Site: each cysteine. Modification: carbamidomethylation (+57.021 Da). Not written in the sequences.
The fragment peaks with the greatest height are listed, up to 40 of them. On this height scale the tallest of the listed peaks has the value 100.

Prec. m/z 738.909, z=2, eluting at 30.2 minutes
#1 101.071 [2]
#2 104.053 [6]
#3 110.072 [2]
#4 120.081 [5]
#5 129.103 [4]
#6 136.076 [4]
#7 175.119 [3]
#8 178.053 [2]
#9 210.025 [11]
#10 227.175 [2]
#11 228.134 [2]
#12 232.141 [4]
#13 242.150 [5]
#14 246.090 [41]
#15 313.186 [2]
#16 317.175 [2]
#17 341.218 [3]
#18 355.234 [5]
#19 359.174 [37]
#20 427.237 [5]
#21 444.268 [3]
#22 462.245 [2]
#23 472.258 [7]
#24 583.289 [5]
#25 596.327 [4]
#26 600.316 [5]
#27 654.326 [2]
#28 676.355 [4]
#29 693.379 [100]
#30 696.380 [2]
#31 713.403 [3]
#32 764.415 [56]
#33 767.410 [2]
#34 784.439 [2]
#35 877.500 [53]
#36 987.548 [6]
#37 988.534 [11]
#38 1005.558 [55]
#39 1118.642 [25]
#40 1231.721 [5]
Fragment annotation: 175.119 y1, 232.141 y2, 596.327 y6, 693.379 y7, 764.415 y8, 877.500 y9, 1005.558 y10, 1118.642 y11, 1231.721 y12, 246.090 b2, 359.174 b3, 472.258 b4, 600.316 b5, 713.403 b6, 784.439 b7, 676.355 y7-NH3, 988.534 y10-NH3, 583.289 b5-NH3, 696.380 b6-NH3, 767.410 b7-NH3, 227.175 internal LL, 228.134 internal NL, 242.150 internal LQ, 313.186 internal QLA, 341.218 internal NLL, 355.234 internal LLQ, 462.245 internal PGGHL, 101.071 imm. Q, 104.053 imm. M, 110.072 imm. H
Suggested sequence: MNLLQLAPGGHLGR, probability 0.99
Cleavages seen: 9 of 13 | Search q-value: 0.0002 | Taxon: Acanthamoeba castellanii

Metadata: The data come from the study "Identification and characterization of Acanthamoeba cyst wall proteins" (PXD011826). The sample under study is from Acanthamoeba castellanii str. Neff. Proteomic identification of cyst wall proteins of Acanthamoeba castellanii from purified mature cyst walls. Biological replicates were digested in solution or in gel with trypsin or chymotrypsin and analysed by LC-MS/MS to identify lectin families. Sample conditions: strain: Neff; material: purified mature cyst walls. Peptides were produced with trypsin as the protease.